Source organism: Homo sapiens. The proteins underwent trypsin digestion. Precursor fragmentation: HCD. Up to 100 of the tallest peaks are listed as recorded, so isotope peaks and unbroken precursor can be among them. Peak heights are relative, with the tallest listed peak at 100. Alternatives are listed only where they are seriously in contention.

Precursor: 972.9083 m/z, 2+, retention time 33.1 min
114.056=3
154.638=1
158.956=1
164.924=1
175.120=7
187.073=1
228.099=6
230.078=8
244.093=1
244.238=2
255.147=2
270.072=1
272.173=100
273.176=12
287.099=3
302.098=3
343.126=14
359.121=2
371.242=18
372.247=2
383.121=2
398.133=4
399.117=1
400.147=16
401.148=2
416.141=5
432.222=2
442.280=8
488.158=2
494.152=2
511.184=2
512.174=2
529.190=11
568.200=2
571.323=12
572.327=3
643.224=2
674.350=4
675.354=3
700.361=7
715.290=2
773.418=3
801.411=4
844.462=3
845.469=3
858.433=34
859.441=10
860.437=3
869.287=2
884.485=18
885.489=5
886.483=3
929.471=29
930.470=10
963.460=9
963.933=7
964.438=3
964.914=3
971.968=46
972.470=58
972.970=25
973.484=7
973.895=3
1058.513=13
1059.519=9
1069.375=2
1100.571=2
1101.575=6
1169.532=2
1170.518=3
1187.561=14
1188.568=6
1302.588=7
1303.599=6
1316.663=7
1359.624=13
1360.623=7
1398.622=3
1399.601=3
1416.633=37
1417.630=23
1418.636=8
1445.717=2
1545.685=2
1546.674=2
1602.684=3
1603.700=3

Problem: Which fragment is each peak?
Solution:
y1+ +R 175.120
y2+ +P 272.173
y3+ +V 371.242
y4+ +A 442.280
y5+ +E 571.323
y6+ +E 700.361
y7+ +T 801.411
y8+ +G 858.433
y9+ +A 929.471
y10+ +E 1058.513
y11+ +E 1187.561
y12+ +D 1302.588
y13+ +G 1359.624
y14+ +G 1416.633
y15+ +E 1545.685
y16+ +G 1602.684
b1+ +[Acetyl]-A 114.056
b2+ +N 228.099
b3+ +D 343.126
b4+ +G 400.147
b5+ +E 529.190
y2-NH3+ 255.147
y11-H2O+ 1169.532
y11-NH3+ 1170.518
y14-H2O+ 1398.622
y14-NH3+ 1399.601
b4-NH3+ 383.121
b5-H2O+ 511.184
b6-H2O+ 568.200
b9-H2O+ 869.287
b11-H2O+ 1069.375
internal GE 187.073
internal ND 230.078
internal GEG 244.093
internal NDG 287.099
internal DGE 302.098
internal DGEG 359.121
internal NDGE 416.141
y2+ iso1 273.176
y3+ iso1 372.247
b4+ iso1 401.148
y5+ iso1 572.327
y8+ iso1 859.441
y9+ iso1 930.470
y10+ iso1 1059.519
y11+ iso1 1188.568
y12+ iso1 1303.599
y13+ iso1 1360.623
y14+ iso1 1417.630
y14+ iso2 1418.636
y16+ iso1 1603.700

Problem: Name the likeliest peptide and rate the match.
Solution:
1. [Acetyl]-ANDGEGGDEEAGTEEAVPR | 99%